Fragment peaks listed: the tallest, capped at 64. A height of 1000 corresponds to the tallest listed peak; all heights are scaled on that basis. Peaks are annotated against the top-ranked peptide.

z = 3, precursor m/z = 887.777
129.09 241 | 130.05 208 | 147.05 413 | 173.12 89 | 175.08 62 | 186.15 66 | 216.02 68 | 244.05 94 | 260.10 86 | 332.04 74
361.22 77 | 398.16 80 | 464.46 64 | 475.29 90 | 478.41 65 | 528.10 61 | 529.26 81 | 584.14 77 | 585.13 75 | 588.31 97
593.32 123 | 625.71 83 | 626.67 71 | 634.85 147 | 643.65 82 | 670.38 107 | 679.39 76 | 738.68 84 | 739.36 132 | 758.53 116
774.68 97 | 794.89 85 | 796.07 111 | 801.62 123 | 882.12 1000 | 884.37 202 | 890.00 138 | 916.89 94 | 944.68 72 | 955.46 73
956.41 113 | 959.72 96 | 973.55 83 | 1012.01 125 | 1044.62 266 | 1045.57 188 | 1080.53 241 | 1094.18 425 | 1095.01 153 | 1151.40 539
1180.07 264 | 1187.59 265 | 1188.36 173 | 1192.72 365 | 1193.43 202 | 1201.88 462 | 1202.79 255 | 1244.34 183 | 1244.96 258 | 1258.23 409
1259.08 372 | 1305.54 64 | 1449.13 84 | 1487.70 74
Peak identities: 147.05 -> y1, 260.10 -> y2, 361.22 -> y3, 475.29 -> y4, 973.55 -> y8, 588.31 -> y10 2+, 739.36 -> y13 2+, 398.16 -> b3, 884.37 -> b7, 955.46 -> b8, 529.26 -> b9 2+, 1044.62 -> b18 2+, 1094.18 -> b19 2+, 1151.40 -> b20 2+, 1201.88 -> b21 2+, 1258.23 -> b22 2+, 129.09 -> y1-H2O, 634.85 -> b11-H2O 2+, 670.38 -> b12-H2O 2+, 1192.72 -> b21-H2O 2+, 593.32 -> b10 2+ or y16 3+, 643.65 -> b11 2+ or y11-H2O 2+, 801.62 -> b21 3+ or y21-H2O 3+, 882.12 -> precursor-H2O 3+
Assignment: LQRELEDATETAEAMNREVNTLK (confidence 99%)
Modifications: none | Molecular formula: C109H185N33O42S | Matched intensity: 53% | Cleavages seen: 12 of 22 | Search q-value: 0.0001 | Species: Xenopus laevis | Neutral mass: 2660.309 Da | Stretches of unproven order: L1-R3, E4-D7, T11-E13, A14-M15, N16-E18

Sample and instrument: Derived from Xenopus laevis. Experimental condition: material: egg extract; extract: biotinylated H3.3 N-terminal tail peptide pull-down, streptavidin beads. Peptides were produced with trypsin as the protease. The fragmentation method was HCD, and the measurements were made on Orbitrap Fusion. Expect fragment mass errors of up to 0.5 m/z.